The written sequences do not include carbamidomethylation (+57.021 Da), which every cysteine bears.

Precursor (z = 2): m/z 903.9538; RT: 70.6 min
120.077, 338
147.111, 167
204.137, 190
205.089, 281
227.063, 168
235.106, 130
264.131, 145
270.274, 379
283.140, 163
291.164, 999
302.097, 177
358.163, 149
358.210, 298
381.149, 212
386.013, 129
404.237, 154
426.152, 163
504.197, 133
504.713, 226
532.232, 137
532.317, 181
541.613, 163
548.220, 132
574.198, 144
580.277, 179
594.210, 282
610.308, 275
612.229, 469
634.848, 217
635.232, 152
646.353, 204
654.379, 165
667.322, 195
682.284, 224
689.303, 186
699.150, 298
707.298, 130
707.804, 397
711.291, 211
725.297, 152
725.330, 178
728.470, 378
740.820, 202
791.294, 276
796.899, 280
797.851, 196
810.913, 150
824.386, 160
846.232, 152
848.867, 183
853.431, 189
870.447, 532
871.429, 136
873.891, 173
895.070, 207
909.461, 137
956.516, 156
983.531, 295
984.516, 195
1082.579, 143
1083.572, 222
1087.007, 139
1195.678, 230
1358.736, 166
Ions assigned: y1 +K = 147.111 | y2 +G = 204.137 | y3 +S = 291.164 | y5 +QL = 532.317 | y6 +N = 646.353 | y8 +SH = 870.447 | y9 +L = 983.531 | y10 +V = 1082.579 | y11 +L = 1195.678 | y12 +Y = 1358.736 | y14 2+ +DF = 810.913 | b3 +GED = 302.097 | b5 +FY = 612.229 | b7 +LV = 824.386 | y8-NH3 = 853.431 | b5-H2O = 594.210 | b6-H2O = 707.298
Peptide candidates:
1. GEDFYLVLSHNQLSGK | 99%
PTMs: none
Precursor error: -1.0 ppm
Cleavages seen: 12 of 15
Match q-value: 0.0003
From protein: Polygalacturonase inhibitor (L484_028058, W9SID6)
Neutral mass: 1805.893 Da
Residues the ladder does not order: G1-E2, S9-H10, Q12-L13

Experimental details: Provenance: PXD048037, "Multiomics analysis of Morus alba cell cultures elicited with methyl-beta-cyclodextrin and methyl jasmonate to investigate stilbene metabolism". Sample origin: Morus alba. Conditions of this sample: material: suspension culture cells; extract: total protein, phenol extraction, tryptic digest. Proteins were cut into peptides with trypsin. Recorded with CID fragmentation (instrument: 6550 iFunnel Q-TOF LC/MS).